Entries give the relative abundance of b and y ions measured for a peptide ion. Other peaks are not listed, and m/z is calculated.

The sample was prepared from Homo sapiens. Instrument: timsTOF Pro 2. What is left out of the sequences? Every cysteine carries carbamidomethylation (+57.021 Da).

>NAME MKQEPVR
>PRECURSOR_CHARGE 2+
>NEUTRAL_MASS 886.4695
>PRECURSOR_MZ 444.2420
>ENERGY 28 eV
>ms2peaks
* 628.34:100 y5
* 500.28:37 y4
* 371.24:32 y3
* 756.44:18 y6
* 260.14:9 b2
* 388.20:5 b3
* 517.24:5 b4
* 614.30:3 b5
* 713.37:3 b6

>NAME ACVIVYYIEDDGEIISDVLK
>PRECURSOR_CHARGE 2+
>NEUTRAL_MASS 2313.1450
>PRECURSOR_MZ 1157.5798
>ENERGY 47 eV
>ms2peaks
* 561.32:100 y5
* 331.14:75 b3
* 444.23:72 b4
* 232.08:65 b2
* 1332.65:59 y12
* 1445.74:52 y13
* 474.29:50 y4
* 706.36:48 b6
* 674.41:46 y6
* 543.30:45 b5
* 787.49:44 y7
* 1088.58:44 y10
* 869.42:38 b7
* 982.51:35 b8
* 916.53:33 y8
* 1203.61:18 y11
* 973.56:18 y9
* 1111.55:8 b9
* 1640.75:8 b14
* 359.27:8 y3
* 1527.67:8 b13
* 1608.80:8 y14

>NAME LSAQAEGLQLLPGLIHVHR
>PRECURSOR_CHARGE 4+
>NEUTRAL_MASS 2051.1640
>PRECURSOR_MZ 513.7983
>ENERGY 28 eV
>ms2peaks
* 464.78:100 y8++
* 657.32:79 b7
* 416.25:71 y7++
* 831.49:60 y7
* 548.31:55 y4
* 400.22:38 b4
* 521.32:34 y9++
* 928.55:32 y8
* 411.25:29 y3
* 661.39:29 y5
* 770.40:13 b8
* 774.47:13 y6
* 898.46:13 b9

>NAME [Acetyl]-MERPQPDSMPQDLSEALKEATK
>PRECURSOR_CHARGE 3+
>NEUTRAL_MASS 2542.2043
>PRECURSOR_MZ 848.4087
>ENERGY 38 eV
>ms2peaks
* 1114.47:100 b9
* 1199.06:99 b21++
* 492.22:95 b8++
* 445.25:90 y8++
* 684.31:87 b5
* 319.20:81 y3
* 248.16:72 y2
* 715.38:71 y13++
* 576.34:70 y5
* 545.31:59 y10++
* 1148.53:51 b20++
* 488.77:49 y9++
* 602.82:47 y11++
* 983.43:46 b8
* 459.20:43 b3
* 1204.64:40 y11
* 557.74:38 b9++
* 760.46:36 y7
* 1454.60:32 b12
* 380.73:27 y7++
* 606.26:27 b10++
* 689.42:27 y6
* 670.29:26 b11++
* 984.45:25 b17++
* 1089.61:25 y10
* 1211.52:25 b10
* 448.24:24 y4
* 889.50:20 y8
* 1332.70:14 y12
* 1429.75:11 y13
* 930.46:10 y17++
* 976.53:10 y9
* 1567.69:10 b13

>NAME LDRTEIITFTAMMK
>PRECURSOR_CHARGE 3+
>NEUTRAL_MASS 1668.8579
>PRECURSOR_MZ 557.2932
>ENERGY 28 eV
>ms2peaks
* 615.31:100 b5
* 728.39:59 b6
* 728.35:40 y6
* 841.48:38 b7
* 942.48:36 y8
* 409.19:31 y3
* 829.39:29 y7
* 942.53:28 b8
* 471.77:20 b8++
* 480.23:16 y4
* 581.28:15 y5
* 1055.56:6 y9
* 364.68:6 y6++
* 1089.59:6 b9

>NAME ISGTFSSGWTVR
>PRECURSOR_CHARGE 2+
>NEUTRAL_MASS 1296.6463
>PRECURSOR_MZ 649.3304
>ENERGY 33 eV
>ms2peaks
* 1097.54:100 y10
* 792.40:89 y7
* 939.47:85 y8
* 1184.57:78 y11
* 506.26:65 b5
* 375.24:63 y3
* 1040.52:25 y9
* 705.37:15 y6
* 618.34:14 y5

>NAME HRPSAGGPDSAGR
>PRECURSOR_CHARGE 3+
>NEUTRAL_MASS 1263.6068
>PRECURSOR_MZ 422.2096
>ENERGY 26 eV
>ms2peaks
* 505.24:100 y5
* 390.21:68 y4
* 663.33:61 b7
* 294.17:52 b2
* 391.22:52 b3
* 301.65:50 y6++
* 602.29:41 y6
* 549.29:40 b5
* 332.17:33 b7++
* 239.63:32 b4++
* 716.33:30 y8
* 564.28:23 y12++
* 659.31:23 y7
* 874.40:23 y10
* 478.25:21 b4
* 438.21:20 b9++
* 303.18:18 y3
* 606.31:16 b6
* 787.37:8 y9
* 275.15:6 b5++

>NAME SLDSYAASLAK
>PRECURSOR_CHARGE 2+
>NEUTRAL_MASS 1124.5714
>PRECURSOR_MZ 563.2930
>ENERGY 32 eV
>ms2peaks
* 418.27:100 y4
* 331.23:90 y3
* 201.12:55 b2
* 566.25:28 b5
* 316.15:23 b3
* 810.44:23 y8
* 403.18:20 b4

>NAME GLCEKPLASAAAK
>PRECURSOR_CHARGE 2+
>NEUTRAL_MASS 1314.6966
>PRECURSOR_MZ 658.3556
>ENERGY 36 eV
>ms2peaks
* 728.43:100 y8
* 331.14:65 b3
* 518.29:45 y6
* 588.28:34 b5
* 856.53:32 y9
* 460.19:31 b4
* 798.42:30 b7
* 869.45:29 b8
* 1027.52:29 b10
* 1145.60:28 y11
* 1169.60:28 b12
* 218.15:27 y2
* 289.19:27 y3
* 1098.56:25 b11
* 360.22:21 y4
* 631.38:14 y7
* 447.26:13 y5
* 985.57:6 y10

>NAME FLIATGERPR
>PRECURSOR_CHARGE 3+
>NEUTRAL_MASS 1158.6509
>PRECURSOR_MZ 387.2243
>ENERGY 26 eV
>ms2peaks
* 358.20:100 y6++
* 450.26:90 y8++
* 506.80:85 y9++
* 307.67:73 y5++
* 393.71:68 y7++
* 715.38:62 y6
* 786.42:46 y7
* 272.17:33 y2
* 175.12:32 y1
* 261.16:32 b2
* 428.27:31 y3
* 614.34:31 y5
* 899.51:9 y8
* 557.32:8 y4

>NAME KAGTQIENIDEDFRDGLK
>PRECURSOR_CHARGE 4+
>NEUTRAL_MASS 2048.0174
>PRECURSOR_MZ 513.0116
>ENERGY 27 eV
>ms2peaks
* 486.27:100 b5
* 588.35:90 y5
* 547.76:78 y9++
* 490.25:61 y8++
* 725.84:61 y12++
* 604.30:59 y10++
* 735.41:53 y6
* 358.21:50 b4
* 661.32:49 y11++
* 260.20:48 y2
* 1094.51:47 y9
* 599.35:45 b6
* 425.72:44 y7++
* 368.21:39 y6++
* 731.35:39 b13++
* 317.22:33 y3
* 979.48:30 y8
* 432.25:24 y4
* 850.44:24 y7
* 728.39:21 b7
* 842.44:19 b8
* 1207.60:12 y10
* 478.26:9 b9++

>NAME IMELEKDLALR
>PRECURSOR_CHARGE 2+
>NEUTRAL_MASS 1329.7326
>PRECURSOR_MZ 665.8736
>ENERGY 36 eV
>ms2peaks
* 587.35:100 y5
* 844.49:88 y7
* 715.45:56 y6
* 472.32:50 y4
* 359.24:44 y3
* 616.30:41 b5
* 1217.66:41 y10
* 1086.62:39 y9
* 245.13:35 b2
* 374.17:34 b3
* 288.20:19 y2
* 859.42:16 b7
* 957.57:16 y8
* 487.26:7 b4
* 1043.54:7 b9

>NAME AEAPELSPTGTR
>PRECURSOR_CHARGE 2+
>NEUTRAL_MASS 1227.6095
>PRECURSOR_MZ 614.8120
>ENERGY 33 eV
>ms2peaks
* 1028.54:100 y10
* 531.29:77 y5
* 860.45:61 y8
* 795.39:49 b8
* 698.34:41 b7
* 731.40:38 y7
* 618.32:21 y6
* 957.50:20 y9

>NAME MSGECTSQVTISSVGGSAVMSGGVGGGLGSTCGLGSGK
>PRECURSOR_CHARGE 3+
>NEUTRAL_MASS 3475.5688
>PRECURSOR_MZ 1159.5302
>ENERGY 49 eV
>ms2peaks
* 348.19:100 y4
* 1207.57:60 y14
* 291.17:51 y3
* 405.14:49 b4
* 518.29:49 y6
* 461.27:42 y5
* 1055.01:38 y25++
* 1098.52:32 y26++
* 1420.68:31 y17
* 923.43:26 y10
* 710.85:25 y17++
* 678.32:24 y7
* 980.38:24 b9
* 1668.72:23 b17
* 1150.55:21 y13
* 779.37:20 y8
* 1249.10:13 y29++
* 1194.51:12 b11
* 653.82:11 y15++
* 881.31:11 b8
* 1306.64:11 y15
* 976.96:10 y23++
* 1036.51:10 y11
* 1093.53:10 y12
* 1524.67:10 b15